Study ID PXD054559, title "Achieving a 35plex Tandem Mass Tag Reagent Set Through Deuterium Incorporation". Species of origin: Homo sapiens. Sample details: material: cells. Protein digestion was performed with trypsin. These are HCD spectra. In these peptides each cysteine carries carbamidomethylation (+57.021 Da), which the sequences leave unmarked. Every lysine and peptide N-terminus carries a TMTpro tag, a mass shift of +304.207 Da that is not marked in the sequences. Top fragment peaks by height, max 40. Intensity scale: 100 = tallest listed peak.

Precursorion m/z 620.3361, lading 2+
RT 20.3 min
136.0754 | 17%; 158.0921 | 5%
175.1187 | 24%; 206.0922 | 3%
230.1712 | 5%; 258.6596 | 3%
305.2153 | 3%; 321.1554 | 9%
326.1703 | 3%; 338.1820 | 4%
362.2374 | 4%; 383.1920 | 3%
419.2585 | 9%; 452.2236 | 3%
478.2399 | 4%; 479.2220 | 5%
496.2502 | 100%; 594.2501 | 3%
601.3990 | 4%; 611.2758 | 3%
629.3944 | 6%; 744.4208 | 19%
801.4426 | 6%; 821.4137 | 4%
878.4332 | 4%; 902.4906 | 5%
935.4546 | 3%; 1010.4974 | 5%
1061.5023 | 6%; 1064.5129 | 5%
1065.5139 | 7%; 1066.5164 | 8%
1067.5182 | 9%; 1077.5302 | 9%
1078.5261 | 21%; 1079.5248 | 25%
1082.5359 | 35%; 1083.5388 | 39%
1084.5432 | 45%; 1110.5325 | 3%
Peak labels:
- 175.1187: y1
- 338.1820: y2
- 496.2502: y4
- 611.2758: y5
- 821.4137: y7
- 878.4332: y8
- 362.2374: b1
- 419.2585: b2
- 629.3944: b4
- 744.4208: b5
- 801.4426: b6
- 902.4906: b7
- 158.0921: y1-NH3
- 321.1554: y2-NH3
- 478.2399: y4-H2O
- 479.2220: y4-NH3
- 594.2501: y5-NH3
- 601.3990: a4
- 326.1703: PLD internal
- 383.1920: GPLD internal
- 136.0754: imm Y
- 305.2153: tag ion
Possible sequences:
* GGPLDGTYR (0.99)
Mods: only the fixed ones; Monoisotopic mass: 1238.6580 Da; Error: -0.3 ppm; Explained intensity: 51%; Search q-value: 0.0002; Protein match: Carbonic anhydrase 2 (CA2, P00918); Protein positions: 81-89; Order not shown by the fragments: P3-L4